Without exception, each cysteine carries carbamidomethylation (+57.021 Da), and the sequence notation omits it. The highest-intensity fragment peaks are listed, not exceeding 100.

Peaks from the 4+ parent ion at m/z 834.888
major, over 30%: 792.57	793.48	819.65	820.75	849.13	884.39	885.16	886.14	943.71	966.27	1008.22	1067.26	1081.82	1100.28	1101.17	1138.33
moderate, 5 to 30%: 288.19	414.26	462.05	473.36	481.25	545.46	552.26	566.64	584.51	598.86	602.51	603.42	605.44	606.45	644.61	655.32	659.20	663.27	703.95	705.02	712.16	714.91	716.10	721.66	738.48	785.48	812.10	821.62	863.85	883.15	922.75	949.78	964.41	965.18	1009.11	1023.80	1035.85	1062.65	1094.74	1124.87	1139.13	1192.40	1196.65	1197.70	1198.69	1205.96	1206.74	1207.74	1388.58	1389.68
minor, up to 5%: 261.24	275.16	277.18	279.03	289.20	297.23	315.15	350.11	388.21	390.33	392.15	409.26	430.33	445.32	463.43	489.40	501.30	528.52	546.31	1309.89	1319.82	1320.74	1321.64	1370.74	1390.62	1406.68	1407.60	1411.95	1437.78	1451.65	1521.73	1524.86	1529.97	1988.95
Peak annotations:
1196.65	y10
598.86	y10(2+)
655.32	y11(2+) +I
792.57	y13(2+) +CN
849.13	y14(2+) +L
566.64	y14(3+)
884.39	y15(2+) +A
966.27	y16(2+) +Y
644.61	y16(3+)
1023.80	y17(2+) +D
1067.26	y18(2+) +S
1124.87	y19(2+) +D
1205.96	y20(2+) +Y
545.46	b10(2+)
703.95	b13(2+) +DSD
785.48	b14(2+) +Y
1388.58	b13-18
812.10	b15-18(2+)
1192.40	b21-18(2+) or b21-17(2+)
1197.70	y10 M+1
1389.68	b13-18 M+1
What it could be:
* EN(+0.98)GFHGLVAYDSDYALCNIPYYFSAHALK (moderate)
Precursor neutral mass: 3335.523 Da

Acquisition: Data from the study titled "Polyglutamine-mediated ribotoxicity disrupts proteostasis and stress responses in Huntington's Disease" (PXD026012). Species listed for the study: Homo sapiens and Mus musculus. The sample: method: CID, ion trap MS/MS peak list (MaxQuant). Proteins were cut into peptides with trypsin. Fragment masses are of low resolution, good to about 0.5 m/z.